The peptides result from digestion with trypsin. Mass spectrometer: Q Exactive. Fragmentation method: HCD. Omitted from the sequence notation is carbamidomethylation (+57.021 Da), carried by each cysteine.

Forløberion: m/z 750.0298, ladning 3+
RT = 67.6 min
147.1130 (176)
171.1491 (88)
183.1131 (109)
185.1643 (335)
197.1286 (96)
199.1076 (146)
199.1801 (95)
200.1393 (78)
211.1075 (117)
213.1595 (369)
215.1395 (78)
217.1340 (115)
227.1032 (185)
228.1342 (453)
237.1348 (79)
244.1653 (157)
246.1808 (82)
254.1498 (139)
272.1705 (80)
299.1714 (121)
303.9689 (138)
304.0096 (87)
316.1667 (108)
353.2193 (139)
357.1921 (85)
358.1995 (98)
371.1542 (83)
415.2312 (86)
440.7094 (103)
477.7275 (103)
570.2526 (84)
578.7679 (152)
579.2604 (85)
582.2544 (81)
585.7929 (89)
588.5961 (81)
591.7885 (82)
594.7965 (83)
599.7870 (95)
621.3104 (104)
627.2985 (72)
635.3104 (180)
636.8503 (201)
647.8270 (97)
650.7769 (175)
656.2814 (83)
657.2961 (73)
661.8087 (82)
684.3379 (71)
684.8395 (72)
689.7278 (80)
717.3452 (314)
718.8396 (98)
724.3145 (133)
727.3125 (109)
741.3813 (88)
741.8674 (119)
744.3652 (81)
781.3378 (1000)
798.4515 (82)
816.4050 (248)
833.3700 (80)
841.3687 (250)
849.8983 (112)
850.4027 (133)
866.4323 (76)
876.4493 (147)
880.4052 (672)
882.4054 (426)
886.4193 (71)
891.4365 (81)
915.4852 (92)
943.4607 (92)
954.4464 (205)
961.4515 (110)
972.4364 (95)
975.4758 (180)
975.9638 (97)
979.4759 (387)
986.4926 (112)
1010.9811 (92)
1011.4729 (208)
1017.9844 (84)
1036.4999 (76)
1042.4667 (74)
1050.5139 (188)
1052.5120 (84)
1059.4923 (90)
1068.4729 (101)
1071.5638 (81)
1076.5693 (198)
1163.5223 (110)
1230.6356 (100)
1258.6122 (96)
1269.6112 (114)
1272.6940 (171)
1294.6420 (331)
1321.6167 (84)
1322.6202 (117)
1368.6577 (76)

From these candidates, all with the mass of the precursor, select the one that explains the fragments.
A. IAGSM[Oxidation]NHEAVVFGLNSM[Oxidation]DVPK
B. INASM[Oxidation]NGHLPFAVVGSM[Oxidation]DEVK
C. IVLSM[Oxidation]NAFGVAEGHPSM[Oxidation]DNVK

B
Series b and y, matched ions: 3 for A, 22 for B and 3 for C.

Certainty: 0.99
What each peak is:
781.3378 y7
880.4052 y8
228.1342 b2
979.4759 y9
1294.6420 y12
717.3452 y7-64
841.3687 b8
816.4050 y8-64
954.4464 b9
1050.5139 y10
635.3104 b12^2
975.4758 y18^2
147.1130 y1
850.4027 y16-17^2 13C
724.3145 y6
299.1714 b3
211.1075 b2-17
1269.6112 b12
849.8983 y16-17^2
961.4515 y9-18
316.1667 int(PFA)
477.7275 b9^2
440.7094 y8^2
1230.6356 y12-64
358.1995 y3-17
647.8270 y12^2
599.7870 b11^2
943.4607 y18-64^2
1010.9811 y19^2
1059.4923 y20-17^2
415.2312 int(PFAV)
246.1808 y2
744.3652 p-17^3
200.1393 a2
1368.6577 b13
1042.4667 b20-18^2
684.8395 b13^2